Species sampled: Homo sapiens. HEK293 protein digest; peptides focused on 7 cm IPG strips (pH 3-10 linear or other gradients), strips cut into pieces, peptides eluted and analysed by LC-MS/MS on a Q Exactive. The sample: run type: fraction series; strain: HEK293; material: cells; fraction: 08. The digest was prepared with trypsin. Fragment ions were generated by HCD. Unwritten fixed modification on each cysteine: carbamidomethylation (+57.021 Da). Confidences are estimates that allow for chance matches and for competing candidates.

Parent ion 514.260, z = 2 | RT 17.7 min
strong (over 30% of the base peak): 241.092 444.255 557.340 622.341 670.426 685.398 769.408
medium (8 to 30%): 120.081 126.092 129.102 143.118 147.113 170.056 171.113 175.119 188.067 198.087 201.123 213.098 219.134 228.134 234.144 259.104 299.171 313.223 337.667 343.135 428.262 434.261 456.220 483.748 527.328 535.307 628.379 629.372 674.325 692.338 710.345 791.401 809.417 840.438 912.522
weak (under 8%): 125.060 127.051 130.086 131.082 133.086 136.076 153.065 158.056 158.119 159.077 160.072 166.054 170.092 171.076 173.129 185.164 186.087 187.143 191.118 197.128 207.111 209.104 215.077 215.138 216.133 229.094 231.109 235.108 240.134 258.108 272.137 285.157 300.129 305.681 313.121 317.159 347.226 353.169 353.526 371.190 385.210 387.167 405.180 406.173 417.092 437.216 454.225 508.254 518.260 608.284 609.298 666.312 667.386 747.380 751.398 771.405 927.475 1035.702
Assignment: [+43.0058]-GSAFSTSISK
Match confidence: 90%
Next best: n/a
Modified residues: carbamylation on the N-terminus
Elemental formula: C43H70N12O17
Calculated mass: 1026.4982 Da
Intensity explained: 40%
Source protein: Phenylalanine--tRNA ligase alpha subunit (FARSA, Q9Y285)
Protein positions: 178-187
Organism: Homo sapiens
Observed mass: 1026.505 Da
Stretches of unproven order: none
Peak annotations:
mz,ion
147.113,y_1
234.144,y_2
347.226,y_3
434.261,y_4
535.307,y_5
622.341,y_6
769.408,y_7
385.210,y_7++
840.438,y_8
927.475,y_9
188.067,b_2
259.104,b_3
406.173,b_4
129.102,y_1-H2O
130.086,y_1-NH3
216.133,y_2-H2O
751.398,y_7-H2O
170.056,b_2-H2O
241.092,b_3-H2O
160.072,a_2
231.109,a_3
120.081,imm F